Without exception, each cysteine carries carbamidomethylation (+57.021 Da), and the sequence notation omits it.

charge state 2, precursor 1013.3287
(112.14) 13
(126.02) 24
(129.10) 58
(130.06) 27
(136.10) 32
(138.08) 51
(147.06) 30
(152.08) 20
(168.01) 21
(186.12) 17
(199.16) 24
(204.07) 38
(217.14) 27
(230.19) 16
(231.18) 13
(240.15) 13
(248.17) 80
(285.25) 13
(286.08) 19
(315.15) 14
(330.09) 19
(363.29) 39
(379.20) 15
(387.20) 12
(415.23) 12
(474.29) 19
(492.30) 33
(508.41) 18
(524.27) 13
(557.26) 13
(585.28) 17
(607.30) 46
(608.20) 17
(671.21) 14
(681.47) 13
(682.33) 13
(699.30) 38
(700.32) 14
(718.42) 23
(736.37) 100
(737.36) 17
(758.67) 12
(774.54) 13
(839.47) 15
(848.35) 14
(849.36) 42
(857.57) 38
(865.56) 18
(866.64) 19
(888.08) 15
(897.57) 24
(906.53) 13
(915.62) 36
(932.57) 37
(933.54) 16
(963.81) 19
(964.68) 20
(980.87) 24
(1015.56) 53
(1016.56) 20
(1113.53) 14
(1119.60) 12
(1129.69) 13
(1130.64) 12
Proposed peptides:
  ESS(+79.97)ESTNT(+79.97)T(+79.97)IEDEDTK: very low
  ESSES(+79.97)TNT(+79.97)T(+79.97)IEDEDTK: very low
  ESS(+79.97)ES(+79.97)TNTT(+79.97)IEDEDTK: very low
  ESS(+79.97)ES(+79.97)TNT(+79.97)TIEDEDTK: very low
The fragments leave the site open.
Peak identities (best match): 147.06 y1 | 248.17 y2 | 363.29 y3 | 492.30 y4 | 607.30 y5 | 736.37 y6 | 849.36 y7 | 217.14 b2 | 129.10 y1-H2O | 230.19 y2-H2O | 474.29 y4-H2O | 932.57 y8-H3PO4 | 1113.53 y9-H3PO4 | 557.26 y9-H3PO4++ | 199.16 b2-H2O | 286.08 b3-H3PO4 | 415.23 b4-H3PO4 | 964.68 p-H3PO4++ | 608.20 y5 isotope | 737.36 y6 isotope | 933.54 y8-H3PO4 isotope

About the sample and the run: The material is from Homo sapiens. The data come from Orbitrap Fusion Lumos. Low-resolution MS/MS; allow 0.5 m/z on fragment masses.